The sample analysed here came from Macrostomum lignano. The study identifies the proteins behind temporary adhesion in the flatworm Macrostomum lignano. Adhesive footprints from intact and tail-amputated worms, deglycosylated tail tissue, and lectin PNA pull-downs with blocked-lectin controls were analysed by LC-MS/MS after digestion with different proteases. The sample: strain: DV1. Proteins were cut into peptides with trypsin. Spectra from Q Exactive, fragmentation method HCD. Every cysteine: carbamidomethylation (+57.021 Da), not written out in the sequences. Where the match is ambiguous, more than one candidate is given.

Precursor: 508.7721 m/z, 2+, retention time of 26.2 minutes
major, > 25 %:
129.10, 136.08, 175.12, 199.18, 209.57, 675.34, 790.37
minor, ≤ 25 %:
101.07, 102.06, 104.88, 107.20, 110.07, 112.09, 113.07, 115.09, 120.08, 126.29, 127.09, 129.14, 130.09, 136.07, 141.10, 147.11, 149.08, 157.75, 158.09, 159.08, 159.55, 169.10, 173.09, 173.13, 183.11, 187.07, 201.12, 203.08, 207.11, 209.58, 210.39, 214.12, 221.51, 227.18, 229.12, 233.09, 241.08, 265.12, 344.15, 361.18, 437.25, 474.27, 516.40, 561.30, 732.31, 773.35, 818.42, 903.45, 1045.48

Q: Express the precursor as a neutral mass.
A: Subtract 1.00728 from the m/z and multiply the result by 2: 1015.530 Da.

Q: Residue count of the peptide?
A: 9 residues.

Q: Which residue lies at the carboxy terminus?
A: R, arginine.

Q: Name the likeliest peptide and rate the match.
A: ILDNSLGER
ID confidence: 99%

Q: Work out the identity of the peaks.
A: y1 (175.12), y3 (361.18), y4 (474.27), y5 (561.30), y6 (675.34), y7 (790.37), y8 (903.45), b2 (227.18), y1-NH3 (158.09), y3-NH3 (344.15), y7-NH3 (773.35), a2 (199.18), immonium E (102.06), immonium R-NH3 (112.09)

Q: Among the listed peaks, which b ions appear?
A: b2.

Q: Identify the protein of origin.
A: Vitellogenin domain-containing protein (BOX15_Mlig024341g3, A0A267GF58), residues 277 to 285; the same sequence is also encoded elsewhere (other genes: 4).